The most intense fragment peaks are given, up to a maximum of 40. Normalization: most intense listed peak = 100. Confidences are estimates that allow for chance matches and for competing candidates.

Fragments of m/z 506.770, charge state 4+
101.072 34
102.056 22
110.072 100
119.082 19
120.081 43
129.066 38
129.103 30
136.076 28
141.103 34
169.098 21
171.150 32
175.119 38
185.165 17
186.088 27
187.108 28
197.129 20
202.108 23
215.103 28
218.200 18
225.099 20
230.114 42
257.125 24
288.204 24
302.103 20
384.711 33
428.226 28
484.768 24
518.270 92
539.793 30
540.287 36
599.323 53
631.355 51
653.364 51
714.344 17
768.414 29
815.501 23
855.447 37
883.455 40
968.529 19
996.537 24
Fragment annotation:
Q immonium	101.07
E immonium	102.06
H immonium	110.07
y1	175.12
GQ internal	186.09
a2	187.11
b2	215.10
SH internal	225.10
TQ internal	230.11
y7 2+	384.71
y8 2+	428.23
y9 2+	484.77
y5	518.27
y10-H2O 2+	539.79
y10-NH3 2+	540.29
y11 2+	599.32
y6	631.36
b5	714.34
y7	768.41
y8	855.45
y9	968.53
Proposed peptides: {"VDQK[+114.0429]EITQLSHLGQGTR": 0.99}
Modifications: a diglycine remnant of ubiquitin on K4; Elemental formula: C84H142N28O30; Calculated mass: 2023.0447 Da; Backbone bonds with an ion: 9 of 16; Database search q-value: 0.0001

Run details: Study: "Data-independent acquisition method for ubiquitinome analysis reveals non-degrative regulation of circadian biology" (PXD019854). Origin (species): Homo sapiens. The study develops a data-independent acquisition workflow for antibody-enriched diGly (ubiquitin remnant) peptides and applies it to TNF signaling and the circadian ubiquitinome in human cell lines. Experimental condition: strain: U2OS; material: cells; treatment: MG132 (proteasome inhibitor); dose: 10 µM; time: 4 h; medium: DMEM with 10% fetal bovine serum; extract: diGly (K-ε-GG) antibody enrichment; fraction: pool P2. Protease for the digest: trypsin. Fragmentation: HCD; instrument: Q Exactive.